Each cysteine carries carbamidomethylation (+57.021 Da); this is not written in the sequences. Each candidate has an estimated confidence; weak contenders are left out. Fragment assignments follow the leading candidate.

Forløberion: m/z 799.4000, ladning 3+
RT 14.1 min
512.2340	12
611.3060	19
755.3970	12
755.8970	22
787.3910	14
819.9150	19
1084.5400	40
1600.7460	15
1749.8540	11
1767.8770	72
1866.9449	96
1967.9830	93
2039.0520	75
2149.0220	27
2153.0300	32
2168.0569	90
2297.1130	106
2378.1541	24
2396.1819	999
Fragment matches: [(1084.5400, "y9"), (755.3970, "y13^2"), (819.9150, "y14^2"), (1767.8770, "y15"), (1866.9449, "y16"), (1967.9830, "y17"), (2039.0520, "y18"), (2168.0569, "y19"), (2297.1130, "y20"), (2153.0300, "b19"), (1749.8540, "y15-H2O"), (512.2340, "b5-H2O"), (611.3060, "b6-H2O"), (2396.1819, "precursor"), (755.8970, "y13^2+i")]
Peptide matches:
1. VEEATVEEPAKEEEPKVEEPK 99%
PTMs: none
Elemental formula: C103H166N24O41
Intensity explained: 95%
Bonds covered: 10 of 20
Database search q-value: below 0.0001

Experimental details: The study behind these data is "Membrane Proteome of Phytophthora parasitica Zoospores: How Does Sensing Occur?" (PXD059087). The material is from Phytophthora nicotianae. Recorded for this sample: material: zoospore flagella membrane fraction; time: zoospore stage; medium: V8 liquid medium, then 2% water agar for 7 days, zoospores released in water; extract: membrane-enriched (Mem-PER), SDS-PAGE gel band in-gel tryptic digest. The protease here was trypsin. Instrument = timsTOF Pro.